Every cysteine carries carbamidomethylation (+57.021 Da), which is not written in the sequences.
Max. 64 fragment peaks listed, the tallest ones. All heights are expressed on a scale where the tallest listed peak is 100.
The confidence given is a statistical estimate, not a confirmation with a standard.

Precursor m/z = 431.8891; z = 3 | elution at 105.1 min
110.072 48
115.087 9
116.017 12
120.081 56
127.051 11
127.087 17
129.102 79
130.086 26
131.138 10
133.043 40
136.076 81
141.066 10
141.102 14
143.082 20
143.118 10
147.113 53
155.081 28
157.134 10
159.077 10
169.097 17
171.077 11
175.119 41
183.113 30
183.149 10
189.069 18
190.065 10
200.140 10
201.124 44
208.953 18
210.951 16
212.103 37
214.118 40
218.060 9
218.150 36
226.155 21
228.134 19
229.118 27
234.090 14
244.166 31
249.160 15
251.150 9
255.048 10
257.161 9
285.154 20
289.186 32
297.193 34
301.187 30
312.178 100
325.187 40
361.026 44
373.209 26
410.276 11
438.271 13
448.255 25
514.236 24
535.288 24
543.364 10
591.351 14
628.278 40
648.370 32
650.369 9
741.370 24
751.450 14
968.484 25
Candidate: LDPGGLLNSDHR
How sure: 0.99
Modified residues: none
Calculated monoisotopic mass: 1292.6473 Da
Bonds covered: 7 of 11
Protein match: Microtubule-actin cross-linking factor 1, isoforms 6/7 (MACF1, O94854)
Organism: Homo sapiens
Precursor neutral mass: 1292.645 Da
What each peak is:
m/z 175.119: y1
m/z 312.178: y2
m/z 514.236: y4
m/z 628.278: y5
m/z 741.370: y6
m/z 968.484: y9
m/z 229.118: b2
m/z 535.288: b6-H2O
m/z 648.370: b7-H2O
m/z 201.124: a2
m/z 212.103: int(PGG)
m/z 228.134: int(GGL)
m/z 325.187: int(PGGL)
m/z 438.271: int(PGGLL)
m/z 110.072: H immonium

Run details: Organism: Homo sapiens. The sample: strain: HEK293T; material: cells; method: Q Exactive, data-dependent MS/MS. Proteolysis was carried out with trypsin. How were the ions fragmented? By HCD.